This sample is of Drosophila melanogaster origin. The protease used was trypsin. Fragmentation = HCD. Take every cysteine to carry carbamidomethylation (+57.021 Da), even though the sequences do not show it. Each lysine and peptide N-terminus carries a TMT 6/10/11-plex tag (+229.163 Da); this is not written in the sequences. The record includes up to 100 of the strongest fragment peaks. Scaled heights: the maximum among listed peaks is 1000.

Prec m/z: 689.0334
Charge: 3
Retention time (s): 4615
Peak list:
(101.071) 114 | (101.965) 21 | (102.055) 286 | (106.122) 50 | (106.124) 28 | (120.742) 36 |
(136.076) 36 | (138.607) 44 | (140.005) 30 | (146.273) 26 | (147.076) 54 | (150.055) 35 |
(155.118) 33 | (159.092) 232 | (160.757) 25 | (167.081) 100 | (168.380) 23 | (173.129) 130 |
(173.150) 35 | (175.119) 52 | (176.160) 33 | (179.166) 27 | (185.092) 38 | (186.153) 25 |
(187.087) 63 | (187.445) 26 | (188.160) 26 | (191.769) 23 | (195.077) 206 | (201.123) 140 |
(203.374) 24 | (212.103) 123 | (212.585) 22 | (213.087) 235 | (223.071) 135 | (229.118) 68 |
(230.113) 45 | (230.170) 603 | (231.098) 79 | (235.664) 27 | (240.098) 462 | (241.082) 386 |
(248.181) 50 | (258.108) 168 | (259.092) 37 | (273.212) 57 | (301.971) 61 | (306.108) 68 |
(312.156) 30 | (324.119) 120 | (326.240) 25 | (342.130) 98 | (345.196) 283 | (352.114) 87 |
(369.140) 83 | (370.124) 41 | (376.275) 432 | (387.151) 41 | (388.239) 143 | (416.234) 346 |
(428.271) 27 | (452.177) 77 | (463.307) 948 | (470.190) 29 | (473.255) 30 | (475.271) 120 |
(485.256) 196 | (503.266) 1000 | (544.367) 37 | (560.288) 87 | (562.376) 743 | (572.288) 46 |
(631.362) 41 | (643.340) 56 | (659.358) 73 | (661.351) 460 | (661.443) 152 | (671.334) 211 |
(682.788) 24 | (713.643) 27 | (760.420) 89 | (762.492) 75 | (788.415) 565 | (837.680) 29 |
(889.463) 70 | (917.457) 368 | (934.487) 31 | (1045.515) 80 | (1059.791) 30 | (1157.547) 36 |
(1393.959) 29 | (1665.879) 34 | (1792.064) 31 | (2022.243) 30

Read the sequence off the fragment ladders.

The precursor m/z of 689.0334 at charge 3+ translates to a neutral mass of 2064.078 Da.

y ladder, starting at 19.018 for water plus a proton, read from the C-terminus:
y1 376.275: +357.257 = K(+229.16)
y2 463.307: +87.032 = S
y3 562.376: +99.069 = V
y4 661.443: +99.067 = V
y5 762.492: +101.049 = T
Last y ion to whole peptide (MH+): 1302.59 = an unresolved gap

The b series is read from the N-terminus and starts from a proton (1.007):
b1 345.196: +344.189 = D with the terminal +229.16
b2 416.234: +71.038 = A
b3 503.266: +87.032 = S
b5 788.415: +285.149 = a gap that may be E + R, or V + W (this step gives no order)
b6 917.457: +129.042 = E
b7 1045.515: +128.058 = Q

Joining the ladders at b 1045.515 and y 762.492: 258.09 = a gap consistent with E + E

From these steps alone: DAS[285.149 Da]EQ[258.09 Da]TVVSK.

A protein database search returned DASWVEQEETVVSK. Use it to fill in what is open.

- WV: calculated 285.148, observed 285.149
- EE: calculated 258.085, observed 258.09
Total: 2064.078 Da calculated, 2064.078 Da from the precursor.

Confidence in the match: almost certain
Labelled peaks: 101.071 is immonium Q, 102.055 is immonium E, 159.092 is immonium W, 173.129 is int. TV-CO, 201.123 is int. TV, 213.087 is int. ET-H2O, 229.118 is int. VE, 230.113 is int. EQ-CO, 230.170 is intact tag, 231.098 is int. ET, 240.098 is int. EQ-H2O, 241.082 is int. EE-H2O, 258.108 is int. EQ, 259.092 is int. EE, 345.196 is b1, 369.140 is int. EQE-H2O, 376.275 is y1, 387.151 is int. EQE, 388.239 is a2, 416.234 is b2, 463.307 is y2, 475.271 is a3, 485.256 is b3-H2O, 503.266 is b3, 544.367 is y3-H2O, 562.376 is y3, 661.443 is y4, 671.334 is b4-H2O, 760.420 is a5, 762.492 is y5, 788.415 is b5, 889.463 is a6, 917.457 is b6, 1045.515 is b7